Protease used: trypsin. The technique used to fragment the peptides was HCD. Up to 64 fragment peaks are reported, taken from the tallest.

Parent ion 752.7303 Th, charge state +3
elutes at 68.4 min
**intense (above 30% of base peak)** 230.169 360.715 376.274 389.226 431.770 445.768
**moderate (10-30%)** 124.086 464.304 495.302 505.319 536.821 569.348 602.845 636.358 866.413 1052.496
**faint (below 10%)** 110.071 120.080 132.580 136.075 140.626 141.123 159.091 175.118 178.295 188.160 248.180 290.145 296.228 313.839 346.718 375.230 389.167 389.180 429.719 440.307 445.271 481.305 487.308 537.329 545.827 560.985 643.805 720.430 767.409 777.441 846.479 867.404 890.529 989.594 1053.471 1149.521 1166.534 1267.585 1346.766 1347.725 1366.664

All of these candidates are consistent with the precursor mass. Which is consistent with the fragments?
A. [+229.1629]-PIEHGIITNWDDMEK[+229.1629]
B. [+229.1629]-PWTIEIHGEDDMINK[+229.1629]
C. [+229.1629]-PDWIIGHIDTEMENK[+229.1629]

Candidate A.

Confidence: 99%
Assignments: 110.071 imm. H | 159.091 imm. W | 230.169 intact tag | 376.274 y1 | 440.307 b2 | 487.308 y2-H2O | 495.302 b7²⁺ | 505.319 y2 | 536.821 b8-H2O²⁺ | 545.827 b8²⁺ | 569.348 b3 | 602.845 b9²⁺ | 636.358 y3 | 866.413 y5 | 989.594 b7 | 1052.496 y6 | 1149.521 y7-NH3 | 1166.534 y7 | 1267.585 y8